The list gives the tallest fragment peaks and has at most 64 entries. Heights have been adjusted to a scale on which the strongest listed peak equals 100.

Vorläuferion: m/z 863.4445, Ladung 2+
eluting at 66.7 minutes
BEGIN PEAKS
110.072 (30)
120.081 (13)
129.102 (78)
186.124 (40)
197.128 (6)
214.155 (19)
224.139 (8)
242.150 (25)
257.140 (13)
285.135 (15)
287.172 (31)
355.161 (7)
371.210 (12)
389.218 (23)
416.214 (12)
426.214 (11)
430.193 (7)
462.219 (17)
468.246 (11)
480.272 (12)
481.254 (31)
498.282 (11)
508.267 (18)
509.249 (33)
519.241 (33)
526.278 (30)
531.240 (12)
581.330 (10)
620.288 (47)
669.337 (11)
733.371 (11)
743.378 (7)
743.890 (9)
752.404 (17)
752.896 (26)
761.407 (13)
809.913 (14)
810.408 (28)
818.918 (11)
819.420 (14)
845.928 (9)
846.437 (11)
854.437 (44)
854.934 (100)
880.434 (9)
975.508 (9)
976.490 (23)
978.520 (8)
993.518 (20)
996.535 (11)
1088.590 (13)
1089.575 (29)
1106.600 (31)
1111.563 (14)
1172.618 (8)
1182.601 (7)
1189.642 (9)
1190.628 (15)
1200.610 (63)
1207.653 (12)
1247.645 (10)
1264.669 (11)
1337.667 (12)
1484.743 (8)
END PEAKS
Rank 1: QLFHPEQLITGKEDA (0.75); or QIFHPEQLITGKEDA (0.25)
Leucine and isoleucine cannot be told apart here.
Matched peaks for the first candidate:
BEGIN PEAKS
110.072 (30) [immonium H]
120.081 (13) [immonium F]
129.102 (78) [unknown]
186.124 (40) [internal-GK]
197.128 (6) [unknown]
214.155 (19) [a2]
224.139 (8) [b2-H2O]
242.150 (25) [b2]
257.140 (13) [internal-FH-CO]
285.135 (15) [internal-FH]
287.172 (31) [internal-TGK]
355.161 (7) [internal-PEQ]
371.210 (12) [b3-H2O]
389.218 (23) [b3]
416.214 (12) [internal-TGKE]
426.214 (11) [unknown]
430.193 (7) [internal-GKED]
462.219 (17) [y4]
468.246 (11) [internal-PEQL]
480.272 (12) [unknown]
481.254 (31) [unknown]
498.282 (11) [a4]
508.267 (18) [b4-H2O]
509.249 (33) [b4-NH3]
519.241 (33) [y5]
526.278 (30) [b4]
531.240 (12) [unknown]
581.330 (10) [internal-PEQLI]
620.288 (47) [y6]
669.337 (11) [y12^2+]
733.371 (11) [y7]
743.378 (7) [unknown]
743.890 (9) [unknown]
752.404 (17) [b13-H2O^2+]
752.896 (26) [b13-NH3^2+]
761.407 (13) [b13^2+]
809.913 (14) [b14-H2O^2+]
810.408 (28) [b14-NH3^2+]
818.918 (11) [b14^2+]
819.420 (14) [b14^2+ isotope]
845.928 (9) [unknown]
846.437 (11) [unknown]
854.437 (44) [precursor-H2O^2+]
854.934 (100) [precursor-NH3^2+]
880.434 (9) [b7]
975.508 (9) [b8-H2O]
976.490 (23) [b8-NH3]
978.520 (8) [unknown]
993.518 (20) [b8]
996.535 (11) [unknown]
1088.590 (13) [b9-H2O]
1089.575 (29) [b9-NH3]
1106.600 (31) [b9]
1111.563 (14) [unknown]
1172.618 (8) [unknown]
1182.601 (7) [y11-H2O]
1189.642 (9) [b10-H2O]
1190.628 (15) [b10-NH3]
1200.610 (63) [y11]
1207.653 (12) [b10]
1247.645 (10) [b11-NH3]
1264.669 (11) [b11]
1337.667 (12) [y12]
1484.743 (8) [y13]
END PEAKS

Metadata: In terms of species, the sample is from Homo sapiens. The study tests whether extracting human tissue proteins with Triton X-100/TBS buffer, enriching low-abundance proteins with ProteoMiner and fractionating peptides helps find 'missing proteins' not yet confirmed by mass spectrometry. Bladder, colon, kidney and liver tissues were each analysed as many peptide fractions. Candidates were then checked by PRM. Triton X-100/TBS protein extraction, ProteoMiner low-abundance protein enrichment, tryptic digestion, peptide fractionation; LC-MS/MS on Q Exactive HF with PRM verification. Recorded for this sample: material: bladder tissue; method: LC-MS/MS, Q Exactive HF. Method used for fragmentation: HCD.